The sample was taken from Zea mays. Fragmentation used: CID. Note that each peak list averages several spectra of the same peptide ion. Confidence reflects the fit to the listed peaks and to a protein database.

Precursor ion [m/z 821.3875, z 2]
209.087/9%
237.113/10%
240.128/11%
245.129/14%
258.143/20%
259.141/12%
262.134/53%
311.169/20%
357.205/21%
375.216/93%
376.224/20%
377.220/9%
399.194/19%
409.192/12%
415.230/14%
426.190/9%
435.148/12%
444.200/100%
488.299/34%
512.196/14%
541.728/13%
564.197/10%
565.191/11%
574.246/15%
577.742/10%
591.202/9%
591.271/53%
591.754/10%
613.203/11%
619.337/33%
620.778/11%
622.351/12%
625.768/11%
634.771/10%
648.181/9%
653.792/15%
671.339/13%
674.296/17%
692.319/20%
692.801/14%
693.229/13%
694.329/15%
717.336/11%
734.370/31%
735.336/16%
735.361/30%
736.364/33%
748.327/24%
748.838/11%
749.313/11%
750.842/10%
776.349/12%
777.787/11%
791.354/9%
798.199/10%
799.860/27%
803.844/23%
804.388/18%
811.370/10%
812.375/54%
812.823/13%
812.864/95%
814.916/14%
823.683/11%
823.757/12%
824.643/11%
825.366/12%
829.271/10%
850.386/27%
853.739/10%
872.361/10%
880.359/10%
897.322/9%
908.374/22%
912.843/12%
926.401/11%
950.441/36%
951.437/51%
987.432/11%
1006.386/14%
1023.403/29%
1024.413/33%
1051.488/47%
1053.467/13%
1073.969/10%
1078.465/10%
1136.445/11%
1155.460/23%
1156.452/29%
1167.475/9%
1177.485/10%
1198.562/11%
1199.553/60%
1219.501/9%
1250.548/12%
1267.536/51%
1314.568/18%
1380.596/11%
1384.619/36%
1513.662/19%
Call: KEADFTTDDMILDK (confidence 99%)
Modified residues: none
Molecular formula: C70H112N16O27S
Theoretical neutral mass: 1640.7604 Da
Intensity explained: 58%
Backbone bonds with an ion: 11 of 13
What each peak is:
y2+	262.134
y3+	375.216
y4+	488.299
y5+	619.337
y6+	734.370
y8+	950.441
y9+	1051.488
y10+	1198.562
y12+	1384.619
y12++	692.801
y13+	1513.662
b2+	258.143
b4+	444.200
b5+	591.271
b6+	692.319
b8+	908.374
b9+	1023.403
b9++	512.196
b10++	577.742
b11+	1267.536
b12+	1380.596
b13++	748.327
y3-H2O+	357.205
y6-NH3+	717.336
y13-NH3++	748.838
b2-H2O+	240.128
b3-H2O+	311.169
b4-H2O+	426.190
b5-NH3+	574.246
b6-H2O+	674.296
b7-NH3+	776.349
b9-NH3+	1006.386
b10-H2O+	1136.445
b11-NH3+	1250.548
b11-NH3++	625.768
parent-H2O++	812.375
parent-NH3++	812.864
int MI	245.129
y3+ 13C	376.224
y6+ 13C	735.361
b9+ 13C	1024.413